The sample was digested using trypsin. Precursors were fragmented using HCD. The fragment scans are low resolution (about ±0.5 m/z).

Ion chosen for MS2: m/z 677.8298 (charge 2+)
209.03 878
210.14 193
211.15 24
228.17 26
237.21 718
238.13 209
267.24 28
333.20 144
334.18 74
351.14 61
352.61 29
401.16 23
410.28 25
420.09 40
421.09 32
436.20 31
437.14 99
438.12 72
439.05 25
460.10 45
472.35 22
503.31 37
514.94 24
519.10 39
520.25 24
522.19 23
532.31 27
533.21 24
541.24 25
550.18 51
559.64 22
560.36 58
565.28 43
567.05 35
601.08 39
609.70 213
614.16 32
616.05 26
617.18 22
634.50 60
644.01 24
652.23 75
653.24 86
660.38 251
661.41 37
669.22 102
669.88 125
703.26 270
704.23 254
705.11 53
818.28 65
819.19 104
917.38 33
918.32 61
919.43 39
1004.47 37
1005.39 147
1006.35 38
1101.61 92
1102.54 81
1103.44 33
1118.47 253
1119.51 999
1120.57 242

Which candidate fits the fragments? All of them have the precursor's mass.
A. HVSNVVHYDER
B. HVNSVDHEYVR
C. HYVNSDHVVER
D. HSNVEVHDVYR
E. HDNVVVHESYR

Candidate B, HVNSVDHEYVR.

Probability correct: 99%
Interpreted peaks: 437.14 -> y3 | 703.26 -> y5 | 818.28 -> y6 | 917.38 -> y7 | 1004.47 -> y8 | 1118.47 -> y9 | 609.70 -> y10(2+) | 237.21 -> b2 | 351.14 -> b3 | 438.12 -> b4 | 652.23 -> b6 | 918.32 -> b8 | 333.20 -> b3-H2O | 519.10 -> b5-H2O | 209.03 -> a2 | 439.05 -> b4+i | 919.43 -> b8+i